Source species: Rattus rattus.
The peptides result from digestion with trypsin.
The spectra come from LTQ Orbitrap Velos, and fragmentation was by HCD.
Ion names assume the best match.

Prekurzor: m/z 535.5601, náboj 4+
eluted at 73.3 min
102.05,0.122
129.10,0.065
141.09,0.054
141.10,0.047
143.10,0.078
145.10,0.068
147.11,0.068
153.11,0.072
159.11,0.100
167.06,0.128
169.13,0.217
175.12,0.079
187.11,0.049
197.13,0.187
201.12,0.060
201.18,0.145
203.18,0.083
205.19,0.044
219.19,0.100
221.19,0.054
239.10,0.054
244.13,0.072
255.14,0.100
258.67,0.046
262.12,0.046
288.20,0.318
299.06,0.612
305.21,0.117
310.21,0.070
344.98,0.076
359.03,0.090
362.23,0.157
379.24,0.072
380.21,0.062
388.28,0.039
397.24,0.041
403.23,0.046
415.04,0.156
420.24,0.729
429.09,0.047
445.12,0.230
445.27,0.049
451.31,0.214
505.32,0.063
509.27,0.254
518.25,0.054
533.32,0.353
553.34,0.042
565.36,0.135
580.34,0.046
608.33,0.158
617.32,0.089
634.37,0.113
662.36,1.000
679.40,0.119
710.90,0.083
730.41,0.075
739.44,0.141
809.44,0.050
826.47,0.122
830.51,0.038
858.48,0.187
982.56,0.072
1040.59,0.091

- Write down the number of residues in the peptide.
  Peptide length = 14 residues.

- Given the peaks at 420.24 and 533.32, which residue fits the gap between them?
  The gap comes to 113.08. The residue that fits is leucine or isoleucine (L/I), residue mass 113.08.

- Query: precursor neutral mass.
  The m/z less the proton mass (1.00728), all multiplied by 4, is 2138.211 Da.

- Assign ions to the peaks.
  451.31 -> y1 +K(+304.21), 565.36 -> y2 +N, 679.40 -> y3 +N, 826.47 -> y4 +F, 982.56 -> y6 +GV, 739.44 -> y11^2+, 420.24 -> b1 +(+304.21)-D, 533.32 -> b2 +L, 662.36 -> b3 +E, 858.48 -> b5 +PV, 809.44 -> y4-NH3, 1040.59 -> b7-H2O, 505.32 -> a2, 634.37 -> a3, 159.11 -> int SV-CO, 169.13 -> int PV-CO, 187.11 -> int SV, 197.13 -> int PV, 201.12 -> int LS, 244.13 -> int SVG, 262.12 -> int FN, 310.21 -> int PVL, 397.24 -> int PVLS, 403.23 -> int VGVF, 553.34 -> int PVLSVG, 102.05 -> immonium E, 305.21 -> cleaved tag

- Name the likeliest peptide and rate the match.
  (+304.21)-DLEPVLSVGVFNNK(+304.21) (high)

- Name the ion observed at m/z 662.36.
  That's b3 at m/z 662.36, in other words the first 3 residues (DLE), charge 1+.